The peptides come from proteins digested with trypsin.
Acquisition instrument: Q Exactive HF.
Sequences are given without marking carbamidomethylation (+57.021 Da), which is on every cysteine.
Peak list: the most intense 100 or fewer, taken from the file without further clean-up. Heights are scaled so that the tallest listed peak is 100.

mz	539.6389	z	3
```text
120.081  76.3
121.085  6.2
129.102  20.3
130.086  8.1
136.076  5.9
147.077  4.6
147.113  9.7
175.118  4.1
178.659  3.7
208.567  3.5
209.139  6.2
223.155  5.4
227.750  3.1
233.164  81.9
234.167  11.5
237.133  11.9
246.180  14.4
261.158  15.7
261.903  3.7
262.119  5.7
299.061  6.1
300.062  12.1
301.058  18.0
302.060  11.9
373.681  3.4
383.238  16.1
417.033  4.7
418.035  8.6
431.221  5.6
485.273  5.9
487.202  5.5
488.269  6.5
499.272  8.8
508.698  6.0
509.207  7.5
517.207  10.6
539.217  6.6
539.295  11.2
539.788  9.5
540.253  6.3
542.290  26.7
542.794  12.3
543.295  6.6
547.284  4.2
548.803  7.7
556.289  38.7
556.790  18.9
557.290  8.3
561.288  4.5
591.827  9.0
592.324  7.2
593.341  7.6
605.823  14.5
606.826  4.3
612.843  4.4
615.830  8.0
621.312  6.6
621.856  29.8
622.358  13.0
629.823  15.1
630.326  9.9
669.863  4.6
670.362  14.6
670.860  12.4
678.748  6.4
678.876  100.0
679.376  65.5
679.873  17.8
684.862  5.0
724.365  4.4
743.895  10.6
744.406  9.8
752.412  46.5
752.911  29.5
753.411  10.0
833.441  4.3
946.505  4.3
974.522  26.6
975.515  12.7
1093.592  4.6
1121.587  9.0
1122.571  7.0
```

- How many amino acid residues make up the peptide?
  Residues: 14.

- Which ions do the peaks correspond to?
  m/z 147.113: y1 +K
m/z 246.180: y2 +V
m/z 383.238: y3 +H
m/z 488.269: y8^2
m/z 593.341: y10^2 +PI
m/z 621.856: y11^2 +G
m/z 678.876: y12^2 +N
m/z 752.412: y13^2 +F
m/z 261.158: b2 +LF
m/z 1121.587: b10
m/z 561.288: b10^2
m/z 129.102: y1-18
m/z 130.086: y1-17
m/z 744.406: y6-18
m/z 612.843: y11-18^2
m/z 669.863: y12-18^2
m/z 670.362: y12-17^2
m/z 743.895: y13-17^2
m/z 233.164: a2
m/z 1093.592: a10
m/z 209.139: int HV-28
m/z 237.133: int HV
m/z 262.119: int FN
m/z 120.081: Imm-F
m/z 121.085: Imm-F isotope
m/z 234.167: a2 isotope
m/z 622.358: y11^2 isotope
m/z 670.860: y12-17^2 isotope
m/z 679.376: y12^2 isotope
m/z 679.873: y12^2 2nd isotope
m/z 752.911: y13^2 isotope
m/z 753.411: y13^2 2nd isotope

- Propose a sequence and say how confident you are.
  LFNGPIRGEHLHVK [0.99]

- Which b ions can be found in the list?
  b2 and b10.

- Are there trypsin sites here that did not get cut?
  The number of missed sites is 1: after R7.

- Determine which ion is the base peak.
  Ion: y12^2. m/z: 678.876. Corresponds to the last 12 residues (NGPIRGEHLHVK), charge 2+.

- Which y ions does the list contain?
  y1, y2, y3, y8, y10, y11, y12 and y13.